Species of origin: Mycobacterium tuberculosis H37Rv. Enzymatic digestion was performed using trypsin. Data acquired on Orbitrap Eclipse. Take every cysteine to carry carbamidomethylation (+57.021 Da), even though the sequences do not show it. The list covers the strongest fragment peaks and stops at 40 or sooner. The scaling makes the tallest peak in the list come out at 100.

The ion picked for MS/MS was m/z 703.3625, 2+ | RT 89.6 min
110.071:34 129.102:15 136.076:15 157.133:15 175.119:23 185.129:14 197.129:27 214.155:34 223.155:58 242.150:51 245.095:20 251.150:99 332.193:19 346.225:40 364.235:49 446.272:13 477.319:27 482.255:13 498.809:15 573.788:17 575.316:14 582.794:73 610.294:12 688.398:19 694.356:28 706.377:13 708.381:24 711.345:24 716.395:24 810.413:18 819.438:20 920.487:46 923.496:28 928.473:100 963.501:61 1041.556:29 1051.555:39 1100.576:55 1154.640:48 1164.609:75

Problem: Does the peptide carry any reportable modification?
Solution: Reportable modification: yes; oxidation on M4.

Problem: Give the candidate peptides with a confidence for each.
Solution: QLPM[+15.9949]TMLETIGR - 0.99

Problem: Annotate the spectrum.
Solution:
175.12  y1
446.27  y4
575.32  y5
688.40  y6
819.44  y7
920.49  y8
582.79  y10^2
242.15  b2
1100.58  y10-64
573.79  y10-18^2
214.16  a2
694.36  parent-18^2
Probable co-eluting peptide: HLIIPDLGVDGQK, 2+, precursor 702.90. Ions: b2 251.15, y3 332.19, b3 364.24, b4 477.32, y7 716.40, y9 928.47, y10 1041.56, y11 1154.64